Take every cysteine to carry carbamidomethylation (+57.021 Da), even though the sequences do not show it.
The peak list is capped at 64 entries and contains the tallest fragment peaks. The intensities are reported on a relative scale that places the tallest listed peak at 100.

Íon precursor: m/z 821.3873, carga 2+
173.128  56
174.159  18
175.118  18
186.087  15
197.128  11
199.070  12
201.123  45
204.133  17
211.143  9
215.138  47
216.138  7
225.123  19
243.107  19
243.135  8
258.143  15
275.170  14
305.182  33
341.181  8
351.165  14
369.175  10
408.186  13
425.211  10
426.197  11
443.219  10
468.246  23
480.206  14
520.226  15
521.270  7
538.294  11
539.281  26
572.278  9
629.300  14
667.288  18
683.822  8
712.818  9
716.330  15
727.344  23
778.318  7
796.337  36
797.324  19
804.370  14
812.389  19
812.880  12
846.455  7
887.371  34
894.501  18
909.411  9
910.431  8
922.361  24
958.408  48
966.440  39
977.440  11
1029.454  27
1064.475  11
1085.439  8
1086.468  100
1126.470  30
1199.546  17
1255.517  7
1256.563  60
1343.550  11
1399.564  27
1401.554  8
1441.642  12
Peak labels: a2 at 173.128; internal GQ at 186.087; b2 at 201.123; y2 at 204.133; internal GQG at 243.107; b3 at 258.143; y3 at 305.182; b4-NH3 at 369.175; b5-H2O at 425.211; b5-NH3 at 426.197; b5 at 443.219; y4 at 468.246; y5-H2O at 521.270; b6-H2O at 538.294; y5 at 539.281; y14-H2O++ at 683.822; y15-NH3++ at 712.818; y7 at 727.344; precursor-H2O++ at 812.389; precursor-NH3++ at 812.880; y8 at 887.371; y9 at 958.408; y10 at 1029.454; y11 at 1086.468; y12 at 1199.546; y13 at 1256.563; y15 at 1441.642
Match: SLGQGLGAACGMAYTGK
Match confidence: 0.99
Chemical formula: C68H112N20O23S2; Monoisotopic mass: 1640.7651 Da; Explained intensity: 54%

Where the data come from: Species sampled: Cricetulus griseus. Peptides were generated by digestion with trypsin. Run on Orbitrap Eclipse, fragmented with HCD.